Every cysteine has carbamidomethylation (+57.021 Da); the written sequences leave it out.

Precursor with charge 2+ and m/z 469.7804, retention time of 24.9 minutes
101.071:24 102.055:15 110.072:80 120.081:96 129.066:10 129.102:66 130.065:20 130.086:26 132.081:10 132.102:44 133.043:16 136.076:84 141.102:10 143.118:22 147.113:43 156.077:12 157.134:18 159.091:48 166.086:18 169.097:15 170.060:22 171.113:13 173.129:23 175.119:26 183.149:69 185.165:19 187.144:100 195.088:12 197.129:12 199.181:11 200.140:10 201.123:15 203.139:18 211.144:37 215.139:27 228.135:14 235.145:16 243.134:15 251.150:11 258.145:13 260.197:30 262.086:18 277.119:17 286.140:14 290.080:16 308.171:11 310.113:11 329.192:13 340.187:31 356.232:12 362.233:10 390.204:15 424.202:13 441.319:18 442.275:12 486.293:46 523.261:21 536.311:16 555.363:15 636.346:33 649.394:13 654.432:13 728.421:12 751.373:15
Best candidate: PIEIPLEK
Certainty: 95%
Modifications: none
Calculated monoisotopic mass: 937.5484 Da
Precursor error: -2.3 ppm
Bonds covered: 4 of 7
Protein: Protein SCP160 (SCP160, P06105)
Protein positions: 1058-1065
Species: Saccharomyces cerevisiae
Observed mass: 937.546 Da
Peptide ends: one end was not made by the enzyme
Residues whose order the peaks leave open: P1-I2, P5-E7
Labelled peaks:
* 183.149 = a2
* 129.102 = y1-H2O
* 486.293 = y4
* 147.113 = y1
* 211.144 = b2
* 340.187 = b3
* 130.086 = y1-NH3
* 102.055 = imm(E)
* 258.145 = y2-H2O
* 728.421 = y6

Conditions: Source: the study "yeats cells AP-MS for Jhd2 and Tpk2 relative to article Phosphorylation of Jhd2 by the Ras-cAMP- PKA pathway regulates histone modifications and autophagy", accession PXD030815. The specimen is from Saccharomyces cerevisiae. The protease used was trypsin. Fragmentation by HCD; spectra measured on Q Exactive HF.